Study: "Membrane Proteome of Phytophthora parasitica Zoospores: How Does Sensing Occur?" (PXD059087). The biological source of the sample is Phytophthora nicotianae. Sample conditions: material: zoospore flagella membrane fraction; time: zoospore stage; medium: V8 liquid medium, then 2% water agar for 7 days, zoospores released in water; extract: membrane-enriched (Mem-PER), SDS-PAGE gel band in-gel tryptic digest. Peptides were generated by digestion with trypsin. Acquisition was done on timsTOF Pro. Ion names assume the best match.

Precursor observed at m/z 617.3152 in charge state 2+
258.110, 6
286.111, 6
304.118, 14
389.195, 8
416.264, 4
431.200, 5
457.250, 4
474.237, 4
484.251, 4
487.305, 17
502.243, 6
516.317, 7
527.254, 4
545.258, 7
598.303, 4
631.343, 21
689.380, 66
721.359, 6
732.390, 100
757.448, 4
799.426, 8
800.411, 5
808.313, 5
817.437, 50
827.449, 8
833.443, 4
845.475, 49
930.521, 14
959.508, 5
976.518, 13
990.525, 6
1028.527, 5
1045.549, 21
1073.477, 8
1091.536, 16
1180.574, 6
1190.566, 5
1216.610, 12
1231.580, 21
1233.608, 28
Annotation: 416.264 (y4+), 487.305 (y5+ +A), 689.380 (y7+ +AM), 817.437 (y8+ +Q), 930.521 (y9+ +L), 1045.549 (y10+ +D), 304.118 (b3+ +STD), 545.258 (b5+ +LQ), 800.411 (y8-NH3+), 457.250 (y9-NH3++), 1028.527 (y10-NH3+), 527.254 (b5-H2O+)
Top hit: STDLQAMAAGLR
ID confidence: very strong
PTMs: none
Elemental formula: C50H88N16O18S
Precursor mass error: -2.0 ppm
Matched intensity: 36%
Cleavages seen: 6 of 11
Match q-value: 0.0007
Measured neutral mass: 1232.616 Da